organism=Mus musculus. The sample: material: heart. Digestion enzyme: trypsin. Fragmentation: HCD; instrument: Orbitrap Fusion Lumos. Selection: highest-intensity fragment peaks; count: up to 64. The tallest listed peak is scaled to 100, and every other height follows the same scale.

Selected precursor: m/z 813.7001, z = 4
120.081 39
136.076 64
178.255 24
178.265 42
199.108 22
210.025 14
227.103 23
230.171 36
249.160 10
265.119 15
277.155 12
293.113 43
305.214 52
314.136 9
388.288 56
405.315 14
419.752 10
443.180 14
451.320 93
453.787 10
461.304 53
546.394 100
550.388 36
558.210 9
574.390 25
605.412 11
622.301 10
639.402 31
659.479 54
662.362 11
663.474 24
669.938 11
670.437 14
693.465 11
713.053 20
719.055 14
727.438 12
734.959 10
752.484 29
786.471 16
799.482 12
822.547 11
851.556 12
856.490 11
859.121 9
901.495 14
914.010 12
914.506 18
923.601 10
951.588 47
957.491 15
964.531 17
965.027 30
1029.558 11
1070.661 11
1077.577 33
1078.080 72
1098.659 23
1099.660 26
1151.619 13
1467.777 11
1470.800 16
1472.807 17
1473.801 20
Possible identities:
* IK[+304.2071]IYEFPETDDEEENK[+304.2071]LVK[+304.2071]	0.99
Monoisotopic mass: 3250.7795 Da
Precursor error: -2.5 ppm
Organism: Mus musculus
Annotated peaks:
546.394	b(2)
451.320	y(1)
1078.080	y(13)(2+) 13C
136.076	imm(Y)
659.479	b(3)
305.214	tag ion
951.588	b(5)
120.081	imm(F)
550.388	y(2)
1077.577	y(13)(2+)
965.027	y(11)(2+) 13C
1099.660	b(6) 13C
663.474	y(3)
1098.659	b(6)
914.506	y(10)(2+) 13C
964.531	y(11)(2+)
670.437	y(6)(2+) 13C
443.180	int PETD
914.010	y(10)(2+)
856.490	y(9)(2+)
669.938	y(6)(2+)
822.547	b(4)
1070.661	a(6)
605.412	y(5)(2+)